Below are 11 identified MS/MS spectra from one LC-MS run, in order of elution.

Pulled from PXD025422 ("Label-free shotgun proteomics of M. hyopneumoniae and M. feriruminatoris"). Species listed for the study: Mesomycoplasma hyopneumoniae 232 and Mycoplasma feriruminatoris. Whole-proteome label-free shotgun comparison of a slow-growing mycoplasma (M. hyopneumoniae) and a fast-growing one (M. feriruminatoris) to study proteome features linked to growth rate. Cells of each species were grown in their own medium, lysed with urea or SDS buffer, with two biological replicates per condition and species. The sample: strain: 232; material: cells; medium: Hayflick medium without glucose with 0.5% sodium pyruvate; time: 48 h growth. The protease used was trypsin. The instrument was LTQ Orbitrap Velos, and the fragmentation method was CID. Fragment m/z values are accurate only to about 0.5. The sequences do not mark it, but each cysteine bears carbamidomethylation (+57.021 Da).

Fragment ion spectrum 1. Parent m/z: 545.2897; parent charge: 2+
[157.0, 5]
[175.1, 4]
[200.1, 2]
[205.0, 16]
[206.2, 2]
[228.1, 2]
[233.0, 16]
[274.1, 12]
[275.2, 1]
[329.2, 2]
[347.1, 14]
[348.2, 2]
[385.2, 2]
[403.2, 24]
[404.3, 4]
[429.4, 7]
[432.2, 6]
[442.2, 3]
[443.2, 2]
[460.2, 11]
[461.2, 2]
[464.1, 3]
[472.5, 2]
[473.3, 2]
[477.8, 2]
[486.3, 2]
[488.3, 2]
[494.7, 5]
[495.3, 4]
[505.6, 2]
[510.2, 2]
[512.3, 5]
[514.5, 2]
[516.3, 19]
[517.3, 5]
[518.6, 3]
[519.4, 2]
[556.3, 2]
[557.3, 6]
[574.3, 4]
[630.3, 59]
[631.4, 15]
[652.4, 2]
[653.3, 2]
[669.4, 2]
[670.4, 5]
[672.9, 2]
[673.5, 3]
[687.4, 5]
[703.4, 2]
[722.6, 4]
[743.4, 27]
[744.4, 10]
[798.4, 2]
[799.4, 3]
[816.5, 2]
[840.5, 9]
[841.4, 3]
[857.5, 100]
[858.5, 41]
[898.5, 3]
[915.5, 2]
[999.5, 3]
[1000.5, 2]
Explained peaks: y_1-H2O+ (157.0), y_1+ (175.1), a_2+ (205.0), b_2+ (233.0), y_2+ (274.1), b_3+ (347.1), y_3+ (403.2), y_3+ isotope (404.3), y_7++ (429.4), a_4+ (432.2), b_4-H2O+ (442.2), b_4+ (460.2), b_4+ isotope (461.2), y_4+ (516.3), y_4+ isotope (517.3), b_5-NH3+ (557.3), b_5+ (574.3), y_5+ (630.3), y_5+ isotope (631.4), b_6-H2O+ (669.4), b_6-NH3+ (670.4), b_6+ (687.4), y_6+ (743.4), y_6+ isotope (744.4), b_7-H2O+ (798.4), b_7-NH3+ (799.4), b_7+ (816.5), y_7-NH3+ (840.5), y_7-NH3+ isotope (841.4), y_7+ (857.5), y_7+ isotope (858.5), b_8-NH3+ (898.5), b_8+ (915.5)
Match: TMNLNLEVR [0.99]
Precursor error: +0.0 ppm

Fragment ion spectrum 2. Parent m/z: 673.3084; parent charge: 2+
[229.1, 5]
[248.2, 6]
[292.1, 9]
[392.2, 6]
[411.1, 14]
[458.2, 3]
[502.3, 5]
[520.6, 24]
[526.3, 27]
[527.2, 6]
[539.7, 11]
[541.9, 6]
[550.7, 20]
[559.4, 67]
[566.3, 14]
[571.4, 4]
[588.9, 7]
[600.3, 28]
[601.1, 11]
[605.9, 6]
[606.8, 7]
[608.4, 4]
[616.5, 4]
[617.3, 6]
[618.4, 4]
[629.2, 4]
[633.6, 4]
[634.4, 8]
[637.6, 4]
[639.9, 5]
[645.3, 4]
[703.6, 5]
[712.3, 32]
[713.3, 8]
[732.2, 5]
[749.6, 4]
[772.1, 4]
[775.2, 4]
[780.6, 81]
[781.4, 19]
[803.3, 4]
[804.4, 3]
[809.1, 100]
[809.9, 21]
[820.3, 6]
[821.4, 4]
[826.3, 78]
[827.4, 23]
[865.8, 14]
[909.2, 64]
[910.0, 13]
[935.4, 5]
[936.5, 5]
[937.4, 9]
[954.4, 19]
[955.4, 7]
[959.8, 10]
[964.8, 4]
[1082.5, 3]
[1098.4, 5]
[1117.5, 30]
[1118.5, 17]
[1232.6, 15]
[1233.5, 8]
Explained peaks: b_2+ (229.1), y_2+ (248.2), b_3+ (392.2), y_3+ (411.1), b_4-H2O+ (502.3), y_4+ (526.3), y_4+ isotope (527.2), y_8++ (559.4), b_5-NH3+ (617.3), y_5+ (712.3), y_5+ isotope (713.3), b_6-NH3+ (803.3), b_6+ (820.3), b_6+ isotope (821.4), y_6+ (826.3), y_6+ isotope (827.4), b_7+ (935.4), y_7-H2O+ (936.5), y_7-NH3+ (937.4), y_7+ (954.4), y_7+ isotope (955.4), b_8+ (1098.4), y_8+ (1117.5), y_8+ isotope (1118.5), y_9+ (1232.6), y_9+ isotope (1233.5)
Match: IDYQNWDYTK [0.99]
Precursor error: +2.7 ppm | Source protein: Glutamate--tRNA ligase (gltX, Q601G1)

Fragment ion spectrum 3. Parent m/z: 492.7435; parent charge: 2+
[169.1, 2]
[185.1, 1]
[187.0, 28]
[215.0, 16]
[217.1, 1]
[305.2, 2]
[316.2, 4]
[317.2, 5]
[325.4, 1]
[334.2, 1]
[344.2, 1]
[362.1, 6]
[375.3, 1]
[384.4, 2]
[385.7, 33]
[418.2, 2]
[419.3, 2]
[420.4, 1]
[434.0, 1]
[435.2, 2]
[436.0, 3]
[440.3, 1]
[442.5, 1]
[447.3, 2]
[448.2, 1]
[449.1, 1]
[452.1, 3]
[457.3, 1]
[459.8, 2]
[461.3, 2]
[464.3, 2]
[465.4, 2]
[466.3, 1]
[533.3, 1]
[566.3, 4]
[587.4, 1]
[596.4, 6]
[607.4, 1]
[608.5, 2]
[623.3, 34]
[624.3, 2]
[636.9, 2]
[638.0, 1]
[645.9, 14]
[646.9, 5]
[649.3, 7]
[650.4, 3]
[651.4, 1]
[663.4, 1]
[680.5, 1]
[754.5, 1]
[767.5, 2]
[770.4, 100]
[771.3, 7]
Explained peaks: a_2+ (187.0), b_2+ (215.0), b_3+ (362.1), y_7++ (385.7), y_4+ (452.1), y_5+ (566.3), y_6+ (623.3), y_6+ isotope (624.3), y_7+ (770.4), y_7+ isotope (771.3)
Match: DVFGNFSAK [0.99]
Precursor error: +1.2 ppm | Source protein: Uncharacterized protein (mhp539, Q600B7)

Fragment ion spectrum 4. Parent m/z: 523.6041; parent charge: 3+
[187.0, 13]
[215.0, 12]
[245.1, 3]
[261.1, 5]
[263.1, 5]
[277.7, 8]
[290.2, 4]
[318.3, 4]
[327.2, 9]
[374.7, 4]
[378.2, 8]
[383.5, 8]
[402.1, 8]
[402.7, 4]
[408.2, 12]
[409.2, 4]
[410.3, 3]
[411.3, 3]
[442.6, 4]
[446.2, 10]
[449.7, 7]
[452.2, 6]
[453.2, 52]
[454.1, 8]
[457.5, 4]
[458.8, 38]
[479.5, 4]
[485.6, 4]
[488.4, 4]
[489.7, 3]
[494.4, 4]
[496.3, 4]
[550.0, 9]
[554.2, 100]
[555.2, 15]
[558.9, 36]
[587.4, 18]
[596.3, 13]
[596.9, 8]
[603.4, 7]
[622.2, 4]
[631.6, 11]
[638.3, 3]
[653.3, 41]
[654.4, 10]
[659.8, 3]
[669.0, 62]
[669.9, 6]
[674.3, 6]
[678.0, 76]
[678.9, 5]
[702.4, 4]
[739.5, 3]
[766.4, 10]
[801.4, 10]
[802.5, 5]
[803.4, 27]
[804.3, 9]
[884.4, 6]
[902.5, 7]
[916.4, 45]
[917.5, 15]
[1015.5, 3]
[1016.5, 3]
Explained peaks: a_2+ (187.0), b_2+ (215.0), y_4++ (277.7), y_2+ (290.2), y_5++ (327.2), b_3+ (378.2), b_8-H2O++ (449.7), y_3+ (453.2), y_3+ isotope (454.1), b_8++ (458.8), b_10-H2O++ (550.0), y_4+ (554.2), y_4+ isotope (555.2), b_10++ (558.9), y_10-H2O++ (587.4), y_10++ (596.3), b_5+ (603.4), y_5+ (653.3), y_5+ isotope (654.4), y_11-H2O++ (669.0), b_6+ (674.3), y_11++ (678.0), y_6+ (766.4), b_7+ (803.4), b_7+ isotope (804.3), b_8+ (916.4), b_8+ isotope (917.5), b_9+ (1015.5)
Match: TIYPQAELVTYDR [0.99]
Precursor error: +1.4 ppm | Source protein: NADH oxidase (NOxase) (nox, Q601A3)

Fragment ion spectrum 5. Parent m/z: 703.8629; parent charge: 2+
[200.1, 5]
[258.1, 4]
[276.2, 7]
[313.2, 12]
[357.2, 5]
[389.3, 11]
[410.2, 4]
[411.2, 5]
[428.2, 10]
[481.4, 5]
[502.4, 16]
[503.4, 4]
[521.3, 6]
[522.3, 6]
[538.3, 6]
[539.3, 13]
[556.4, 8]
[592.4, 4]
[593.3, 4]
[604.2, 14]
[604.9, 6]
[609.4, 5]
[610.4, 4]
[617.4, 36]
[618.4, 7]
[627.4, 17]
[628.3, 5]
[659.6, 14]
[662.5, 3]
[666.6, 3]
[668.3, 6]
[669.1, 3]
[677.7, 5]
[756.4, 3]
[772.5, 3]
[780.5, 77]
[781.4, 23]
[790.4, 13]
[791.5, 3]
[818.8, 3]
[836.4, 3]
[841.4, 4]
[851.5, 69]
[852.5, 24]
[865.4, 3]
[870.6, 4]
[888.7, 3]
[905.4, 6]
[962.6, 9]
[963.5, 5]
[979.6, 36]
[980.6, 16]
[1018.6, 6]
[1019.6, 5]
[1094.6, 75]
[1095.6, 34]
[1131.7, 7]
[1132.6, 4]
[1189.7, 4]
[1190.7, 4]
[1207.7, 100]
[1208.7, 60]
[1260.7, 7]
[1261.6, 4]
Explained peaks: b_2+ (200.1), y_2-H2O+ (258.1), y_2+ (276.2), b_3+ (313.2), y_3+ (389.3), b_4-H2O+ (410.2), b_4-NH3+ (411.2), b_4+ (428.2), y_4+ (502.4), y_4+ isotope (503.4), b_5-H2O+ (538.3), b_5-NH3+ (539.3), b_5+ (556.4), y_10++ (604.2), b_6-H2O+ (609.4), y_5+ (617.4), y_5+ isotope (618.4), b_6+ (627.4), b_6+ isotope (628.3), y_11-H2O++ (659.6), b_7-H2O+ (772.5), y_6+ (780.5), y_6+ isotope (781.4), b_7+ (790.4), b_7+ isotope (791.5), y_7+ (851.5), y_7+ isotope (852.5), b_8+ (905.4), y_8-NH3+ (962.6), y_8-NH3+ isotope (963.5), y_8+ (979.6), y_8+ isotope (980.6), b_9+ (1018.6), b_9+ isotope (1019.6), y_9+ (1094.6), y_9+ isotope (1095.6), b_10+ (1131.7), b_10+ isotope (1132.6), y_10-H2O+ (1189.7), y_10+ (1207.7), y_10+ isotope (1208.7), b_11+ (1260.7), b_11+ isotope (1261.6)
Match: AQLDQAYDLLEK [0.99]
Precursor error: +1.7 ppm | Source protein: Cof-type HAD-IIB family hydrolase (mhp483, Q600H2)

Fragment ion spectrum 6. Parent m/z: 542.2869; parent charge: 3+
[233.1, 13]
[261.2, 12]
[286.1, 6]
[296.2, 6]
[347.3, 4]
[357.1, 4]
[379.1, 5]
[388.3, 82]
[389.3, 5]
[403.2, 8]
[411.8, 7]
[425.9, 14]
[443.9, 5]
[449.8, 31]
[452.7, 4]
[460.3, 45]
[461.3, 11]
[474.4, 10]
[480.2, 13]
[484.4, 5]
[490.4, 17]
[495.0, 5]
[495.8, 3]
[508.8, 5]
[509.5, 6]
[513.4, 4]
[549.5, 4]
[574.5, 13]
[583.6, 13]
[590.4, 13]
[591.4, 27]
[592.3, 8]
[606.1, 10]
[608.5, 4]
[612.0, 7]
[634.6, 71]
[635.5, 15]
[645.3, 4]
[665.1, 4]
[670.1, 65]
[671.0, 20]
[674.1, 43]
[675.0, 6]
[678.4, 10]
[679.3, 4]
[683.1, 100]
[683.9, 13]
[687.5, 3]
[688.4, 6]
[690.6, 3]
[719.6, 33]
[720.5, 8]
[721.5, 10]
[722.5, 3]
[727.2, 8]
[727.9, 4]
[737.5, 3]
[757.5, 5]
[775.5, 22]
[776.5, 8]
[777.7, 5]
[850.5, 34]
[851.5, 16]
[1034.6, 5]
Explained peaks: a_2+ (233.1), b_2+ (261.2), y_7++ (388.3), y_3+ (403.2), b_7++ (425.9), y_8++ (452.7), y_4+ (460.3), y_4+ isotope (461.3), b_8++ (474.4), b_10-H2O++ (574.5), b_10++ (583.6), b_5-H2O+ (590.4), y_5+ (591.4), y_5+ isotope (592.3), b_5+ (608.5), b_11++ (612.0), y_11++ (634.6), y_12-H2O++ (674.1), y_6+ (678.4), y_6+ isotope (679.3), y_12++ (683.1), b_6+ (721.5), b_6+ isotope (722.5), y_7+ (775.5), y_7+ isotope (776.5), b_7+ (850.5), b_7+ isotope (851.5), b_9+ (1034.6)
Match: FLPHIIEPSMGLDR [0.99]
Precursor error: -3.3 ppm | Source protein: glycine--tRNA ligase (glyS, Q601Z0)

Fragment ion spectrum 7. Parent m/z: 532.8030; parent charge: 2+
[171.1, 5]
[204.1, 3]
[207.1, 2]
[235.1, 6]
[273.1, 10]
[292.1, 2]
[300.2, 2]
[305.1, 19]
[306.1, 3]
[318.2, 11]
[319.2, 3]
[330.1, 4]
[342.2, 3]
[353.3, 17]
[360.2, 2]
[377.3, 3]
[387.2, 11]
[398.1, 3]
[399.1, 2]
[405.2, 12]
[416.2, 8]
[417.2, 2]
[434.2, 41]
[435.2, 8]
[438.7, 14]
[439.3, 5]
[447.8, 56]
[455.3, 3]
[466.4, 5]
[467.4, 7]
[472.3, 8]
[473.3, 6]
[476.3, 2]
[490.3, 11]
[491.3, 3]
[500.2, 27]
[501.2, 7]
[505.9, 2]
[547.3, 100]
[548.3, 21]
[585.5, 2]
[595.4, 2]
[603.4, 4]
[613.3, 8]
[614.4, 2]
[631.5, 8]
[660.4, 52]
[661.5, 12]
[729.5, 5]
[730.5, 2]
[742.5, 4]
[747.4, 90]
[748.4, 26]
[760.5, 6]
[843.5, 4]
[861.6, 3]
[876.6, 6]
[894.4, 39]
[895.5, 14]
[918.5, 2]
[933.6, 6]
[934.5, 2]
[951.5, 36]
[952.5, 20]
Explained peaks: b_2+ (171.1), y_2+ (204.1), b_3-H2O+ (300.2), y_3+ (305.1), b_3+ (318.2), a_4+ (377.3), b_4-H2O+ (387.2), b_4+ (405.2), y_4-H2O+ (416.2), y_4+ (434.2), y_4+ isotope (435.2), y_8-H2O++ (438.7), y_8++ (447.8), y_9++ (476.3), a_5+ (490.3), b_5-H2O+ (500.2), b_5-H2O+ isotope (501.2), y_5+ (547.3), y_5+ isotope (548.3), a_6+ (603.4), b_6-H2O+ (613.3), b_6-H2O+ isotope (614.4), b_6+ (631.5), y_6+ (660.4), y_6+ isotope (661.5), y_7-H2O+ (729.5), b_7-H2O+ (742.5), y_7+ (747.4), y_7+ isotope (748.4), b_7+ (760.5), b_8-H2O+ (843.5), y_8+ (894.4), y_8+ isotope (895.5), b_9+ (918.5), y_9-H2O+ (933.6), y_9+ (951.5), y_9+ isotope (952.5)
Match: LGFSILETGK [0.99]
Precursor error: +0.1 ppm | Source protein: Small ribosomal subunit protein uS4 (rpsD, Q5ZZW4)

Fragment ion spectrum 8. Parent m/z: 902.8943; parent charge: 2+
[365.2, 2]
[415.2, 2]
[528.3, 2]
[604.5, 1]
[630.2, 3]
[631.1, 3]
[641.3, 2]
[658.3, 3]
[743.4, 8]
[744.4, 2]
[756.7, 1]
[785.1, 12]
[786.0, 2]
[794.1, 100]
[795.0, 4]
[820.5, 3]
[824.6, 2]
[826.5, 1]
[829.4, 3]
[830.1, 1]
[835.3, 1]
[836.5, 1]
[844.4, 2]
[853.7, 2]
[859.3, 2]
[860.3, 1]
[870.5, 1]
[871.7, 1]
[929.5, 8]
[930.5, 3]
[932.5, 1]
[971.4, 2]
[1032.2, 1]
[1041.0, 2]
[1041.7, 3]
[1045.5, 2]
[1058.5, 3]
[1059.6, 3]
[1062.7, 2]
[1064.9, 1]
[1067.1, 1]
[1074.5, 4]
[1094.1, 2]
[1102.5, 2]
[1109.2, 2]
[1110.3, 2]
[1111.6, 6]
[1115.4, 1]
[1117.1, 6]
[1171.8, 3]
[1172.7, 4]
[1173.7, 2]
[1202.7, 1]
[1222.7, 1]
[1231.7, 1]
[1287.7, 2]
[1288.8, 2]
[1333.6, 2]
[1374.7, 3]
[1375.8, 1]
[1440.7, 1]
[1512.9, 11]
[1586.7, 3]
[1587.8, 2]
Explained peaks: y_3+ (365.2), y_4+ (528.3), y_6+ (743.4), y_6+ isotope (744.4), y_13-H2O++ (785.1), y_13++ (794.1), y_14-H2O++ (820.5), y_14++ (829.4), b_8-NH3+ (859.3), b_8-NH3+ isotope (860.3), y_7+ (929.5), y_7+ isotope (930.5), y_8+ (1058.5), y_8+ isotope (1059.6), b_9+ (1062.7), y_9+ (1172.7), y_9+ isotope (1173.7), y_11+ (1374.7), y_11+ isotope (1375.8), y_13+ (1586.7)
Match: FAPDSDNEWSQYFAK [0.99]
Precursor error: +0.0 ppm | Source protein: Membrane lipoprotein (mhp640, Q5ZZR7)

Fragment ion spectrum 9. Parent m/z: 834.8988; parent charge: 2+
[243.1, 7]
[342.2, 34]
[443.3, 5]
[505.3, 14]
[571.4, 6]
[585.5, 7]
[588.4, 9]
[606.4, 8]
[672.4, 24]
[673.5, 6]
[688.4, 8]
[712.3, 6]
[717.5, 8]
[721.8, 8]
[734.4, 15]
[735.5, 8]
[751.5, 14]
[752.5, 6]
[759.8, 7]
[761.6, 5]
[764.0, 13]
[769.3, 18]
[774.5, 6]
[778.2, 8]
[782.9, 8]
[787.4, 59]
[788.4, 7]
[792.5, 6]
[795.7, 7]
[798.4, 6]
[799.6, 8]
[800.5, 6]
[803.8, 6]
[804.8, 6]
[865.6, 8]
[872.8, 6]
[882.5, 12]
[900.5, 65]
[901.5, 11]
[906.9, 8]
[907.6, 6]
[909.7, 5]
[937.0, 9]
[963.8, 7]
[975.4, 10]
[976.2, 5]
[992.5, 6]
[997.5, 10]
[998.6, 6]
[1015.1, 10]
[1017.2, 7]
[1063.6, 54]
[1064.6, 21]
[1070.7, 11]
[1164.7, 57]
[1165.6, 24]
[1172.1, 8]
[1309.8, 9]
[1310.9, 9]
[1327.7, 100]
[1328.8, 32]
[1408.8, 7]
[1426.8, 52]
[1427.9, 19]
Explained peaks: b_2+ (243.1), b_3+ (342.2), b_4+ (505.3), y_5+ (585.5), b_5-H2O+ (588.4), b_5+ (606.4), y_6+ (672.4), y_6+ isotope (673.5), b_6-H2O+ (751.5), b_6+ (769.3), y_13++ (778.2), y_7+ (787.4), y_7+ isotope (788.4), b_7+ (882.5), y_8+ (900.5), y_8+ isotope (901.5), b_8+ (997.5), b_8+ isotope (998.6), y_9+ (1063.6), y_9+ isotope (1064.6), y_10+ (1164.7), y_10+ isotope (1165.6), y_11-H2O+ (1309.8), y_11-H2O+ isotope (1310.9), y_11+ (1327.7), y_11+ isotope (1328.8), y_12-H2O+ (1408.8), y_12+ (1426.8), y_12+ isotope (1427.9)
Match: NQVYTYIDSFYGAK [0.99]
Precursor error: -0.1 ppm | Source protein: ABC3 transporter permease C-terminal domain-containing protein (mhp452, Q600K3)

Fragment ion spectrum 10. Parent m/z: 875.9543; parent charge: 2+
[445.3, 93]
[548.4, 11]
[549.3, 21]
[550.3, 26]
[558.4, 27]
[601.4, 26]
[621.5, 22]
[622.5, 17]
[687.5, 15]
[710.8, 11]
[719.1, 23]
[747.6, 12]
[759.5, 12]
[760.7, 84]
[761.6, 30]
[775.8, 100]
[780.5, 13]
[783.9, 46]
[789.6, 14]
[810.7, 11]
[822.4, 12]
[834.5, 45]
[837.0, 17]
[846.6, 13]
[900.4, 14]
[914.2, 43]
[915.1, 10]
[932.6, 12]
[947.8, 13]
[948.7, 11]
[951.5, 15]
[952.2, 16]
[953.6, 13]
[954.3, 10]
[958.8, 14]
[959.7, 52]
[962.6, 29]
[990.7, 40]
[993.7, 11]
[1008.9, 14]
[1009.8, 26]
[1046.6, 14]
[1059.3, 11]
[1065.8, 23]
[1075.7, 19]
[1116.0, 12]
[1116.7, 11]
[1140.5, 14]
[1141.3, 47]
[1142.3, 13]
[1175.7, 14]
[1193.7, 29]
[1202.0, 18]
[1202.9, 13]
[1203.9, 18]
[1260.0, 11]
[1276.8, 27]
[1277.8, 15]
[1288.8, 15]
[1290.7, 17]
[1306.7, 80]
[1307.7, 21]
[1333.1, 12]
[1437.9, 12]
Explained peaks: y_4+ (445.3), b_5+ (548.4), y_5+ (558.4), y_6+ (687.5), b_7+ (789.6), y_7+ (834.5), y_8+ (962.6), b_9-H2O+ (1046.6), y_9+ (1075.7), b_10-H2O+ (1175.7), b_10+ (1193.7), y_10+ (1203.9), b_11-H2O+ (1288.8), y_11+ (1290.7), b_11+ (1306.7), b_11+ isotope (1307.7), y_12+ (1437.9)
Match: EAIFSQLQFEIPNSK [0.99]
Precursor error: +0.2 ppm | Source protein: 16S rRNA (Guanine(966)-N(2))-methyltransferase RsmD (mhp228, Q601H4)

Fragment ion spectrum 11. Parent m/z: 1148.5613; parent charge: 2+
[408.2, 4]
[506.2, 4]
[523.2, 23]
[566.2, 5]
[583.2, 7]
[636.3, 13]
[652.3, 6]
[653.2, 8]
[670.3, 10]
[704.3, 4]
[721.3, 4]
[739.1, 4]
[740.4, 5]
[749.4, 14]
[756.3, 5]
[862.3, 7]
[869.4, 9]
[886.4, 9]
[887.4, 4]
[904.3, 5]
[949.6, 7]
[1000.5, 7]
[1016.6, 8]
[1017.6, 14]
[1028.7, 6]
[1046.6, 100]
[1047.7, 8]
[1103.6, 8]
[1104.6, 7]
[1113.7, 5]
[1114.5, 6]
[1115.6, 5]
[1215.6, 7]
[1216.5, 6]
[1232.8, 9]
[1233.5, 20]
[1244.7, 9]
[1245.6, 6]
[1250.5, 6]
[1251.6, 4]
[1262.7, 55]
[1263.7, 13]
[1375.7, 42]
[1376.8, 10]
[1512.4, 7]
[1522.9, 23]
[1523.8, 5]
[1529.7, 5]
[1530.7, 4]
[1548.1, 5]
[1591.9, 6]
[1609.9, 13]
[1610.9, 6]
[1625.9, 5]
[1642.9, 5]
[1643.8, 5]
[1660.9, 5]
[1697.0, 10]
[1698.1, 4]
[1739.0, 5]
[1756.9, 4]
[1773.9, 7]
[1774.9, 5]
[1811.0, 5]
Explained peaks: y_3+ (408.2), y_4-NH3+ (506.2), y_4+ (523.2), b_5-NH3+ (583.2), y_5+ (636.3), b_6-NH3+ (670.3), y_6+ (749.4), b_7-H2O+ (756.3), b_8-NH3+ (904.3), y_8+ (949.6), b_9-H2O+ (1016.6), b_9-NH3+ (1017.6), y_9-H2O+ (1028.7), y_9+ (1046.6), y_9+ isotope (1047.7), b_11-NH3+ (1233.5), y_11-H2O+ (1244.7), b_11+ (1250.5), b_11+ isotope (1251.6), y_11+ (1262.7), y_11+ isotope (1263.7), y_12+ (1375.7), y_12+ isotope (1376.8), y_13+ (1522.9), y_13+ isotope (1523.8), b_14-H2O+ (1529.7), y_14-H2O+ (1591.9), y_14+ (1609.9), y_14+ isotope (1610.9), b_15-H2O+ (1642.9), b_15+ (1660.9), y_15+ (1697.0), y_15+ isotope (1698.1), b_16-NH3+ (1756.9), b_16+ (1773.9), b_16+ isotope (1774.9), y_16+ (1811.0)
Match: QDQNNSSFLDTPSLLIDFNK [0.99]
Precursor error: +2.7 ppm | Source protein: Uncharacterized protein (mhp275, Q601C7)